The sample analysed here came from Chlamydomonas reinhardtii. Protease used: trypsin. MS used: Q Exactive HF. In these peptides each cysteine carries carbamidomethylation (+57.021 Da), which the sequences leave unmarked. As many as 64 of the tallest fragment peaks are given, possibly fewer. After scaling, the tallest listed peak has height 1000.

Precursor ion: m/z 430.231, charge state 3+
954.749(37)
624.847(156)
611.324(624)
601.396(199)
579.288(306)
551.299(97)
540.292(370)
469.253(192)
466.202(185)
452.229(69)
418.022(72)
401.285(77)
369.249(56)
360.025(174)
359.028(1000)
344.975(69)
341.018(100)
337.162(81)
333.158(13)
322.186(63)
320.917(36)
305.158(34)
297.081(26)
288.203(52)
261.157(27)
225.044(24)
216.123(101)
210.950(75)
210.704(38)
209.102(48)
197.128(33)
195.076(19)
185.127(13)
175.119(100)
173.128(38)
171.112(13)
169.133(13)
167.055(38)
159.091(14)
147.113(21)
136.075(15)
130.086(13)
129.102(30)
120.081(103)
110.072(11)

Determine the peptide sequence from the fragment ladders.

The precursor at m/z 430.231, charge 3+, has a neutral mass of 1287.671 Da.

The y-ion series, read from the C-terminus, with a start of 19.018 (water plus a proton):
y1 175.119: +156.101 = R
y2 322.186: +147.067 = F
y3 469.253: +147.067 = F
y4 540.292: +71.039 = A
y5 611.324: +71.032 = A
Difference between MH+ and the last y ion: 677.35 = an unassigned stretch

Beginning at a proton (1.007), read the b ions from the N-terminus:
b2 209.102: +208.095 = a gap, perhaps A + H
b3 337.162: +128.060 = Q
b4 466.202: +129.040 = E
b5 579.288: +113.086 = L/I

The complement of y 611.324 lies 99.07 from b 579.288: V

From these steps alone: <208.095>QELVAAFFR. L = Leu or Ile.

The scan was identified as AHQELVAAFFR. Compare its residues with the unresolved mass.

- AH: calculated 208.096, observed 208.095
Whole peptide: calculated 1287.672 Da, measured 1287.671.

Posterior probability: 0.99
Peak identities:
110.072	imm. H
120.081	imm. F
171.112	internal VA
175.119	y(1)
209.102	b(2)
305.158	y(2)-NH3
322.186	y(2)
337.162	b(3)
452.229	y(3)-NH3
466.202	b(4)
469.253	y(3)
540.292	y(4)
579.288	b(5)
611.324	y(5)